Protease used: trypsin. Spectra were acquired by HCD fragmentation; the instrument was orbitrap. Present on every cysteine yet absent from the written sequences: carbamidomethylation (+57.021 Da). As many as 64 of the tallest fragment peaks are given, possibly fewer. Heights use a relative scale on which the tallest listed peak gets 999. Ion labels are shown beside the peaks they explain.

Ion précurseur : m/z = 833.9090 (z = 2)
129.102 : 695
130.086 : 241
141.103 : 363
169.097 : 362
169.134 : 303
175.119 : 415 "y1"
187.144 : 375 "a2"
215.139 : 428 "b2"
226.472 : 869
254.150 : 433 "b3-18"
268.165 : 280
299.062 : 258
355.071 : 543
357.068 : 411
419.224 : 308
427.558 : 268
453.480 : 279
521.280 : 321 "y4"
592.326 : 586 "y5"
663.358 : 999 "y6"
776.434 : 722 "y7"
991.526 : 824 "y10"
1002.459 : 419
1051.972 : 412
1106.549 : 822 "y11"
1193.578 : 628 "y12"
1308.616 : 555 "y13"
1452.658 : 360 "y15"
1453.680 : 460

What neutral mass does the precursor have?
1665.803 Da [(m/z − 1.00728) × 2].

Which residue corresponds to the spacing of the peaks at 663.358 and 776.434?
It works out to 113.076, which fits leucine or isoleucine (L/I) (residue mass 113.084).

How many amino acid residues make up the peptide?
Residue count: 17.

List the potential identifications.
LTGSDSDGGTIAAQFAR (0.99)

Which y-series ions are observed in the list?
y1, y4, y5, y6, y7, y10, y11, y12, y13 and y15.

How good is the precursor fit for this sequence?
The expected m/z is 833.9052, making the error +4.6 ppm.

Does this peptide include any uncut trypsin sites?
No site was missed.

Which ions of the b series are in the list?
b2.